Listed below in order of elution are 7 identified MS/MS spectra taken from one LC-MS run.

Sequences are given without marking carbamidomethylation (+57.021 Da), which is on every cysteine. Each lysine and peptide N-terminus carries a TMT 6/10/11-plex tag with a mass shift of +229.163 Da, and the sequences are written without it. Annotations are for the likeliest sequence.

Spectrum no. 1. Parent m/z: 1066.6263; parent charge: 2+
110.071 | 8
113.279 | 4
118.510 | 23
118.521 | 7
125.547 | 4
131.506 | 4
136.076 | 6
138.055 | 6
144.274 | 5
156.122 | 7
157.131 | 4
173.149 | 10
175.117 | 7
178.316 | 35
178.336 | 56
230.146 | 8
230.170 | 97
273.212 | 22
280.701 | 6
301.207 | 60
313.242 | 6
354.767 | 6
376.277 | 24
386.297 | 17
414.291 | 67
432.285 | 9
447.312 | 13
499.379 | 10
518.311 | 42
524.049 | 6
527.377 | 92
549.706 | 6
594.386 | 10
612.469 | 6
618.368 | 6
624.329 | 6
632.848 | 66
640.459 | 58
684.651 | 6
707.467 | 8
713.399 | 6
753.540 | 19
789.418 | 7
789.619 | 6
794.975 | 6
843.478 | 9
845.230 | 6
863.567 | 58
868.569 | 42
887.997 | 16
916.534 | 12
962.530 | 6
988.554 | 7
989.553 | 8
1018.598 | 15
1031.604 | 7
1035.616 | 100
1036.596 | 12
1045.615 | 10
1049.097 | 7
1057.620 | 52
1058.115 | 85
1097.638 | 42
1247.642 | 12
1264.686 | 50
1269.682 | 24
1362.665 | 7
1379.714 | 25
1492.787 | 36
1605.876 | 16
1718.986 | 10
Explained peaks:
whole tag: 230.170
a1: 273.212
b1: 301.207
y1: 376.277
a2: 386.297
b2: 414.291
y2: 447.312
a3: 499.379
y7²⁺: 518.311
b3: 527.377
y3: 594.386
a4: 612.469
y9-NH3²⁺: 624.329
y9²⁺: 632.848
b4: 640.459
y4: 707.467
b11²⁺: 713.399
b5: 753.540
b13²⁺: 843.478
y5: 863.567
b6: 868.569
y14²⁺: 916.534
y7-NH3: 1018.598
y7: 1035.616
precursor-H2O²⁺: 1057.620
precursor-NH3²⁺: 1058.115
b8: 1097.638
y9-NH3: 1247.642
y9: 1264.686
b10: 1269.682
y10: 1379.714
y11: 1492.787
y12: 1605.876
y13: 1718.986
Matches:
- AILILDNDGDRLFAK (confidence 99%)
PTMs: only the fixed ones; Error: -1.2 ppm; Intensity explained: 78%; Bonds covered: 12 of 14; Protein: Coatomer subunit zeta-1 (COPZ1, P61923); Residues: 15-29; Taxon: Homo sapiens; Order not fixed by the main ion series: N7-D8, G9-D10

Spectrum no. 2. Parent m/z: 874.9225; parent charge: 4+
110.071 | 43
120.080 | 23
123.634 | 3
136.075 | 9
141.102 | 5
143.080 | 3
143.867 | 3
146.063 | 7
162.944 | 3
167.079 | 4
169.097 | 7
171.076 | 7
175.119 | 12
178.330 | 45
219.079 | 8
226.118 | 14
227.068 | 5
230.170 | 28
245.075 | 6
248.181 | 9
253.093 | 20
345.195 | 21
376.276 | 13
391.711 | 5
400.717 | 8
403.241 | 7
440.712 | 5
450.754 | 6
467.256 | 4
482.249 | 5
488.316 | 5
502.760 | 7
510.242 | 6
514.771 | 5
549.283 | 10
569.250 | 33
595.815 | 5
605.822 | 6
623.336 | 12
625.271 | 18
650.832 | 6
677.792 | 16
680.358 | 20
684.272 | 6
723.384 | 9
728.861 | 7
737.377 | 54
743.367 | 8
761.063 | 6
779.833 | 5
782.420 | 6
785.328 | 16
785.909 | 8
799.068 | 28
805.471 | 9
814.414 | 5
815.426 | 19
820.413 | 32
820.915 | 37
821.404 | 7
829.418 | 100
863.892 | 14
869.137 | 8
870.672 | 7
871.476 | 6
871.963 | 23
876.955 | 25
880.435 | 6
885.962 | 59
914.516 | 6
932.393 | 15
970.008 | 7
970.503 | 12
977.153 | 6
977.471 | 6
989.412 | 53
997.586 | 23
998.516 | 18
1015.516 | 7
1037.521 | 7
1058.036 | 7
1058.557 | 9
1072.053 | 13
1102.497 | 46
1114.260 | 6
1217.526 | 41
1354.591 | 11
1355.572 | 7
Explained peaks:
immonium H: 110.071
immonium F: 120.080
int(PA-CO): 141.102
int(PA): 169.097
y1: 175.119
int(PAG): 226.118
whole tag: 230.170
int(HD): 253.093
b1: 345.195
b7²⁺: 502.760
int(PAGFH): 510.242
y4: 569.250
b9²⁺: 623.336
int(PAGFHD): 625.271
y11²⁺: 677.792
b10²⁺: 680.358
y5: 684.272
b11-NH3²⁺: 728.861
b11²⁺: 737.377
b5-NH3: 743.367
y13²⁺: 779.833
y6: 785.328
b12²⁺: 785.909
b20³⁺: 799.068
b13-H2O²⁺: 820.413
b13-NH3²⁺: 820.915
b13²⁺: 829.418
y15²⁺: 863.892
precursor-NH3⁴⁺: 870.672
b14-H2O²⁺: 876.955
b14²⁺: 885.962
y7: 932.393
b16²⁺: 970.008
b16²⁺ iso1: 970.503
y8: 989.412
b17²⁺: 998.516
b18²⁺: 1072.053
y9: 1102.497
y10: 1217.526
y11: 1354.591
Matches:
- DAMGRPFIQNNPSIPAGFHDLGFTDFSCR (confidence 99%)
PTMs: only the fixed ones; Error: -1.3 ppm; Intensity explained: 70%; Bonds covered: 19 of 28; Protein: Ras-responsive element-binding protein 1 (RREB1, Q92766); Residues: 264-292; Taxon: Homo sapiens; Order not fixed by the main ion series: A2-F7, I8-Q9, P15-A16, F26-C28

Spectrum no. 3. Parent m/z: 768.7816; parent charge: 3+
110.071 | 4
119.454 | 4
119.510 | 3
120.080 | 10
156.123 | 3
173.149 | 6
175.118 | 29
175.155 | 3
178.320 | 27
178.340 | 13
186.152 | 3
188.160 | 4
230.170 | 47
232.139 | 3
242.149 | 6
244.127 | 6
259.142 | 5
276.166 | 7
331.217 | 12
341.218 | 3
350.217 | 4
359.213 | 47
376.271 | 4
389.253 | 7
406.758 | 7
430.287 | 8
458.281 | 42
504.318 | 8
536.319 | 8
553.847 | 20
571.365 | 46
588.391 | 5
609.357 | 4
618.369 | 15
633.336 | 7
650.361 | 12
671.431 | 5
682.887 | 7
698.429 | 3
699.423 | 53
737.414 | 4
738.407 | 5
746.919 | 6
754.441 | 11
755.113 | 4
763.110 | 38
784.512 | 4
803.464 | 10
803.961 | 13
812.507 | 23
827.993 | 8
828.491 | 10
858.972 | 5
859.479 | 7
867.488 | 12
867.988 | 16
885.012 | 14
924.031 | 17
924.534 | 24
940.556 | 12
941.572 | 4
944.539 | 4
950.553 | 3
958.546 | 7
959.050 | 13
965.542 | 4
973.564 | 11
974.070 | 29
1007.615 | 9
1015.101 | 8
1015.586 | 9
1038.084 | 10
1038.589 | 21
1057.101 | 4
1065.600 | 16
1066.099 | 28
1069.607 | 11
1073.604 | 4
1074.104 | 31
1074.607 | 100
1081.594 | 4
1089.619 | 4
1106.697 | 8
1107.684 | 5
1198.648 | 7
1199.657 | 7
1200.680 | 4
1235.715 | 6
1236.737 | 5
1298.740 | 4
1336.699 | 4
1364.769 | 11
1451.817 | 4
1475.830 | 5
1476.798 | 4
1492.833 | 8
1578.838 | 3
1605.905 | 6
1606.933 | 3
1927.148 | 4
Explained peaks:
immonium F: 120.080
y1: 175.118
whole tag: 230.170
int(LQ): 242.149
y2-NH3: 259.142
y2: 276.166
a1: 331.217
int(VLQ): 341.218
b1: 359.213
y3: 389.253
a2: 430.287
b2: 458.281
y6²⁺: 504.318
y4: 536.319
y7²⁺: 553.847
b3: 571.365
y8-H2O²⁺: 609.357
y8²⁺: 618.369
y5-NH3: 633.336
y5: 650.361
a4: 671.431
y9²⁺: 682.887
b4: 699.423
y10-NH3²⁺: 738.407
y10²⁺: 746.919
precursor-NH3³⁺: 763.110
a5: 784.512
y11²⁺: 803.464
y11²⁺ iso1: 803.961
b5: 812.507
b10²⁺: 827.993
b10²⁺ iso1: 828.491
y12-NH3²⁺: 858.972
y12-NH3²⁺ iso1: 859.479
y12²⁺: 867.488
y12²⁺ iso1: 867.988
b11²⁺: 885.012
y13²⁺: 924.031
y13²⁺ iso1: 924.534
b6: 940.556
b12²⁺: 958.546
b12²⁺ iso1: 959.050
y14²⁺: 973.564
y6: 1007.615
b13²⁺: 1015.101
b14-NH3²⁺: 1057.101
b14²⁺: 1065.600
b14²⁺ iso1: 1066.099
b7: 1069.607
y7: 1106.697
b8: 1198.648
b8 iso1: 1199.657
y8: 1235.715
y9: 1364.769
y10: 1492.833
y11: 1605.905
Matches:
- EVLQLQEEVKNFITR (confidence 99%)
PTMs: only the fixed ones; Error: -1.1 ppm; Intensity explained: 67%; Bonds covered: 14 of 14; Protein: Small ribosomal subunit protein mS26 (MRPS26, Q9BYN8); Residues: 156-170; Taxon: Homo sapiens; Order not fixed by the main ion series: none

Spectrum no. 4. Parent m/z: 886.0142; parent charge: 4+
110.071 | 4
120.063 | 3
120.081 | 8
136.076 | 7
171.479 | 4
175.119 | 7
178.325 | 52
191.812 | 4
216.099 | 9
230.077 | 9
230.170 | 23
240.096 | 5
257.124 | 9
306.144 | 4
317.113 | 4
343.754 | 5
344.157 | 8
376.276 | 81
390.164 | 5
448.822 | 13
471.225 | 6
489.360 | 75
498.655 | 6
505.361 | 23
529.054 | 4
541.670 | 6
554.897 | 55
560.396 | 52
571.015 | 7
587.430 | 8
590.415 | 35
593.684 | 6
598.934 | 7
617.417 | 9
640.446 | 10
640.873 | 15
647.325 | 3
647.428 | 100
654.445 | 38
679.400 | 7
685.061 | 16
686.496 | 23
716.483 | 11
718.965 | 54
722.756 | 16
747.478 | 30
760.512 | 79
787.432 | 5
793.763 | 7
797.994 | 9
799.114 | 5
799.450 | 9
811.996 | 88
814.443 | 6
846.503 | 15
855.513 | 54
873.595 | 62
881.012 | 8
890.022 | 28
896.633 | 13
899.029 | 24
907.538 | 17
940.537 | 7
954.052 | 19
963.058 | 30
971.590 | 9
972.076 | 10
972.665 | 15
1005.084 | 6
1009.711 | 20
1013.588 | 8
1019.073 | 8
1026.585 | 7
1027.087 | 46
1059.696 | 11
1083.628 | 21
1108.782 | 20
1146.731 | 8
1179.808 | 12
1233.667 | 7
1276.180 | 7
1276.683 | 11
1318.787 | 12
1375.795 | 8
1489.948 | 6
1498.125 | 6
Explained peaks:
int(SQ): 216.099
int(ND): 230.077
whole tag: 230.170
int(QQ): 257.124
b2²⁺: 343.754
int(SQQ): 344.157
y1: 376.276
b4²⁺: 448.822
y2: 489.360
b5²⁺: 505.361
b6²⁺: 554.897
y3: 560.396
b1: 587.430
b7²⁺: 590.415
y4: 647.428
b8²⁺: 654.445
y11-H2O²⁺: 679.400
b2: 686.496
b9²⁺: 718.965
b10²⁺: 747.478
y5: 760.512
b11²⁺: 811.996
b12-H2O²⁺: 846.503
b12²⁺: 855.513
y6: 873.595
b13-H2O²⁺: 890.022
b4: 896.633
b13²⁺: 899.029
b14-H2O²⁺: 954.052
b14²⁺: 963.058
y7: 972.665
b5: 1009.711
b15²⁺: 1027.087
y8: 1059.696
b16²⁺: 1083.628
b6: 1108.782
y9: 1146.731
b20-H2O²⁺: 1276.180
b20-NH3²⁺: 1276.683
y11: 1375.795
Matches:
- KVPILVAQEGESSQQLNDSSVIISALK (confidence 99%)
PTMs: only the fixed ones; Error: -3.0 ppm; Intensity explained: 76%; Bonds covered: 24 of 26; Protein: Prostaglandin E synthase 2 (PTGES2, Q9H7Z7); Residues: 147-173; Taxon: Homo sapiens; Order not fixed by the main ion series: P3-I4, N17-D18

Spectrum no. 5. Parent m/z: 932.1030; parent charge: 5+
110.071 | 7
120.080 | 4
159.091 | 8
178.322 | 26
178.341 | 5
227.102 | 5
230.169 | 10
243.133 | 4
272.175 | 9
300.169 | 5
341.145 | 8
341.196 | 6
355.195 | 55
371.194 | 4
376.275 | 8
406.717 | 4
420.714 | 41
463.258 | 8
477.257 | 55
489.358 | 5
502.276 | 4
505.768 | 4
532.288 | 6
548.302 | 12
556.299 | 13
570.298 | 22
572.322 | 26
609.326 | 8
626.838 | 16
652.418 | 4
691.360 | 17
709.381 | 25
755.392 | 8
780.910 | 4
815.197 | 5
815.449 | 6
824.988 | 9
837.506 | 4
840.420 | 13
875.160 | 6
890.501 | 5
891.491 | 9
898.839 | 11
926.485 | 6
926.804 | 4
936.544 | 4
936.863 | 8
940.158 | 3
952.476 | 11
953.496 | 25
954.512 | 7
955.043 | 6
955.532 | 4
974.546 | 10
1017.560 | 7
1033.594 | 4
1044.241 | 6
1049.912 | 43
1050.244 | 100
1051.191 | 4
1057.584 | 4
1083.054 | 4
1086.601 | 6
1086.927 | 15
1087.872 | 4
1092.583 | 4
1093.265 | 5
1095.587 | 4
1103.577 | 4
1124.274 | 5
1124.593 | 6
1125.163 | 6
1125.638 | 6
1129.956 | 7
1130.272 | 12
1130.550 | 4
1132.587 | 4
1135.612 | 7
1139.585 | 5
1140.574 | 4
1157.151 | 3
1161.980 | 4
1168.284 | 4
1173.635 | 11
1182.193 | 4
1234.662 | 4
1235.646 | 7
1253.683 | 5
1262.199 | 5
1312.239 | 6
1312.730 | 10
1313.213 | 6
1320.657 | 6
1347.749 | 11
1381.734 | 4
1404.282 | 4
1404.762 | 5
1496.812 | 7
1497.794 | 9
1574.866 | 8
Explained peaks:
immonium H: 110.071
immonium W: 159.091
int(PE): 227.102
whole tag: 230.169
int(LE): 243.133
int(LW-CO): 272.175
int(LW): 300.169
int(PEN): 341.145
b4²⁺: 355.195
int(LEQ): 371.194
y1: 376.275
b5²⁺: 420.714
b6²⁺: 477.257
y2: 489.358
b7²⁺: 570.298
b3: 572.322
b8²⁺: 626.838
y3: 652.418
b9²⁺: 691.360
b4: 709.381
b10²⁺: 755.392
y10²⁺: 824.988
y5: 837.506
b5: 840.420
y18³⁺: 875.160
y19³⁺: 898.839
y12²⁺: 955.043
y21³⁺: 974.546
y22³⁺: 1017.560
y23³⁺: 1049.912
y23³⁺ iso1: 1050.244
y15²⁺: 1125.163
y25³⁺: 1135.612
b7: 1139.585
b8-H2O: 1234.662
b8-NH3: 1235.646
y18²⁺: 1312.239
y18²⁺ iso1: 1312.730
y19²⁺: 1347.749
y20²⁺: 1404.282
Matches:
- NIDHMLWLEQPENIATCIALRPYPKEEVGQYLK (confidence 99%)
PTMs: only the fixed ones; Error: -1.4 ppm; Intensity explained: 61%; Bonds covered: 20 of 32; Protein: Putative peptidyl-tRNA hydrolase PTRHD1 (PTRHD1, Q6GMV3); Residues: 102-134; Taxon: Homo sapiens; Order not fixed by the main ion series: N1-D3, T16-I18, A19-R21, P22-Y23, P24-V28, G29-Q30

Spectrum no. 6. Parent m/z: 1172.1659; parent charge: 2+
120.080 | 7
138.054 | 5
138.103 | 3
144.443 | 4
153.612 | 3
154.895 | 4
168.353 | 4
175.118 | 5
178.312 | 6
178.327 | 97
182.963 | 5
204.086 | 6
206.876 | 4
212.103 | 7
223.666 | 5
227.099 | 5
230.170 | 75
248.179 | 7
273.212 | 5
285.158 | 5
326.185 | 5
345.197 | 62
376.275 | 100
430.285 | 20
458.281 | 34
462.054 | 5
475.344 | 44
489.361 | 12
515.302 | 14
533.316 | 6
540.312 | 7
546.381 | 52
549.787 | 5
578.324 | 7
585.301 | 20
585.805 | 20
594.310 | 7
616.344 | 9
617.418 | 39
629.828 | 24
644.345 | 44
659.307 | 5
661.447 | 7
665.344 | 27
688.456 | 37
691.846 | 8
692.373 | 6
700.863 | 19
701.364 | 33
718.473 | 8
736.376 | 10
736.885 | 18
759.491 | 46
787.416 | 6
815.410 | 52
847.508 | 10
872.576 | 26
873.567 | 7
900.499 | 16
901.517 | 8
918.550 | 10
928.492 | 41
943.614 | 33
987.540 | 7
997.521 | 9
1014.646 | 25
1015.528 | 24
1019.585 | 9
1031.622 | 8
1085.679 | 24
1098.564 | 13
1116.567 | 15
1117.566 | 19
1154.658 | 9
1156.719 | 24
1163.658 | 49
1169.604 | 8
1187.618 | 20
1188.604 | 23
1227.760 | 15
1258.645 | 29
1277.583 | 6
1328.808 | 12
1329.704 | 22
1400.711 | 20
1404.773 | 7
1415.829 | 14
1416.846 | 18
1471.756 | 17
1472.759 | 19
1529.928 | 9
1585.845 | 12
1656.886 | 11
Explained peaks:
whole tag: 230.170
int(GNL): 285.158
b1: 345.197
y1: 376.275
a2: 430.285
b2: 458.281
y2: 475.344
b3: 515.302
y3: 546.381
y4: 617.418
b4: 644.345
y5: 688.456
b5: 701.364
y6: 759.491
a6: 787.416
b6: 815.410
y7: 872.576
a7: 900.499
b7: 928.492
y8: 943.614
b8-H2O: 997.521
y9: 1014.646
b8: 1015.528
y10: 1085.679
b9-H2O: 1098.564
b9: 1116.567
b9 iso1: 1117.566
y11: 1156.719
precursor-NH3²⁺: 1163.658
b10-H2O: 1169.604
b10: 1187.618
y12: 1227.760
b11: 1258.645
y13: 1328.808
b13: 1400.711
y14: 1415.829
b14: 1471.756
b14 iso1: 1472.759
Matches:
- DIGEGNLSTAAAAALAAAAVK (confidence 99%)
PTMs: only the fixed ones; Error: -1.7 ppm; Intensity explained: 66%; Bonds covered: 20 of 20; Protein: SWI/SNF complex subunit SMARCC2 (SMARCC2, Q8TAQ2); Residues: 852-872; Taxon: Homo sapiens; Order not fixed by the main ion series: none

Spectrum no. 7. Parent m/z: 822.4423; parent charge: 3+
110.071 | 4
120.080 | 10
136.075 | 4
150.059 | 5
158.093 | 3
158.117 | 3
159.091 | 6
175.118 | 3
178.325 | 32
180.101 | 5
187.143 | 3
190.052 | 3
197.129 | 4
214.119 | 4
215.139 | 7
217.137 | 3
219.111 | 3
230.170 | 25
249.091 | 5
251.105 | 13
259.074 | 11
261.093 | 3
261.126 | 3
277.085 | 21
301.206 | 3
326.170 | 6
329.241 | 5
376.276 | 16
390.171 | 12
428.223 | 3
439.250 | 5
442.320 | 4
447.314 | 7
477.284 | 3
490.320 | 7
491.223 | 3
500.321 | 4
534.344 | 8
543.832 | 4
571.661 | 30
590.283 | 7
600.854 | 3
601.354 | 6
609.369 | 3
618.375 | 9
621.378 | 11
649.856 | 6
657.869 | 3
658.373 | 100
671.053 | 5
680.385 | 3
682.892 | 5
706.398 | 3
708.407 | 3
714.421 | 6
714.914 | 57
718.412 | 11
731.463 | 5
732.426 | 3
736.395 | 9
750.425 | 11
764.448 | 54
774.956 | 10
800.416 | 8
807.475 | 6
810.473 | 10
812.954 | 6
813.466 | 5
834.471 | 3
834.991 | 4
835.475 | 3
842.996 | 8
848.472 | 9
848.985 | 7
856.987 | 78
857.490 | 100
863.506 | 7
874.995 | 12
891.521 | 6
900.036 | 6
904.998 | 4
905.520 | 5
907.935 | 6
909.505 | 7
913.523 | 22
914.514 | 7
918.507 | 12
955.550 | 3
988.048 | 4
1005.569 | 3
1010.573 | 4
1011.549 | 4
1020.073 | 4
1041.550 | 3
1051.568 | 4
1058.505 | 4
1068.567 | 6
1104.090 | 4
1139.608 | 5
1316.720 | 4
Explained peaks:
y1: 150.059
whole tag: 230.170
y2: 251.105
b1: 301.206
int(IM[Oxidation]E): 390.171
b5²⁺: 500.321
b6²⁺: 543.832
b7²⁺: 600.854
b8-NH3²⁺: 649.856
b8²⁺: 658.373
b9-NH3²⁺: 706.398
b9²⁺: 714.914
b10²⁺: 764.448
b11-NH3²⁺: 812.954
b12-NH3²⁺: 848.472
b12²⁺: 856.987
b12²⁺ iso1: 857.490
b13²⁺: 913.523
b15²⁺: 1051.568
Matches:
- ALKNNSNDIVNAIM[Oxidation]ELTM (confidence 99%)
PTMs: oxidation on M14; Error: -0.8 ppm; Intensity explained: 49%; Bonds covered: 12 of 17; Protein: Nascent polypeptide-associated complex subunit alpha (NACA, Q13765); Residues: 198-215; Taxon: Homo sapiens; Order not fixed by the main ion series: L2-N5, N11-A12, M14-E15

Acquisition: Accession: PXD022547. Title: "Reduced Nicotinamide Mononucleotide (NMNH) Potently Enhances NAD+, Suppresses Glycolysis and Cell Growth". Source species: Homo sapiens. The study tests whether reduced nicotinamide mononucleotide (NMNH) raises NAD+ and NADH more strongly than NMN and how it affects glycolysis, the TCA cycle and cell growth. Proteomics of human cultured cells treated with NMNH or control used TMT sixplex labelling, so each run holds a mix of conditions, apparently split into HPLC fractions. Sample conditions: material: cultured cells. The protease here was trypsin. Instrument: Orbitrap Fusion Lumos; fragmentation: HCD.